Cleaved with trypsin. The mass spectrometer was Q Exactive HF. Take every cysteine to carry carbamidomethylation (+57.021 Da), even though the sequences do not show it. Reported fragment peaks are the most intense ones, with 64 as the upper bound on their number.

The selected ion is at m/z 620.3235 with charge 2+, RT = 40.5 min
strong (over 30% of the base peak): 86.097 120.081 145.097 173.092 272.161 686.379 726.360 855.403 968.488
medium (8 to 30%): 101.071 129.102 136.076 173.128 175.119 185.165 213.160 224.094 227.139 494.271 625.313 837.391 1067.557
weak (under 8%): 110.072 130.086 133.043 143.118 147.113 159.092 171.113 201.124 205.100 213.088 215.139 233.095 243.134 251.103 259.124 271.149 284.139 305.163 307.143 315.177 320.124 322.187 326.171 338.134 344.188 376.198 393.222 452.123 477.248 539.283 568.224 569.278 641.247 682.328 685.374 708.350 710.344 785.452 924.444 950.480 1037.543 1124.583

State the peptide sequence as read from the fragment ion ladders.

The precursor at m/z 620.3235, charge 2+, has a neutral mass of 1238.632 Da.

From a start of water plus a proton (19.018), the y ions read from the C-terminal end:
y1 175.119: +156.101 = R
y2 322.187: +147.068 = F
y3 393.222: +71.035 = A
y4 494.271: +101.049 = T
y5 625.313: +131.042 = M
y6 726.360: +101.047 = T
y7 855.403: +129.043 = E
y8 968.488: +113.085 = L/I
y9 1067.557: +99.069 = V
Mass difference, last y ion to MH+: 172.08 = possibly A + T

b ions, from the N-terminus, starting at a proton (1.007):
b2 173.092: +172.085 = possibly A + T
b3 272.161: +99.069 = V

Putting the steps together: <172.085>VLETMTAFR. This is not a full sequence. L is written for L/I.

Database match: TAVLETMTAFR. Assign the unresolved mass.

TA weighs 172.085, for the gap of 172.085.
Its calculated mass is 1238.633 Da, and the precursor gives 1238.632.

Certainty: very high
Peaks accounted for: 86.097 [imm. L/I], 120.081 [imm. F], 143.118 [int(AV-CO)], 145.097 [a2], 171.113 [int(AV)], 173.092 [b2], 175.119 [y1], 185.165 [int(VL-CO)], 205.100 [int(TM-CO)], 213.160 [int(VL)], 215.139 [int(LE-CO)], 233.095 [int(TM)], 243.134 [int(LE)], 272.161 [b3], 305.163 [y2-NH3], 322.187 [y2], 376.198 [y3-NH3], 393.222 [y3], 477.248 [y4-NH3], 494.271 [y4], 625.313 [y5], 708.350 [y6-H2O], 726.360 [y6], 837.391 [y7-H2O], 855.403 [y7], 950.480 [y8-H2O], 968.488 [y8], 1067.557 [y9]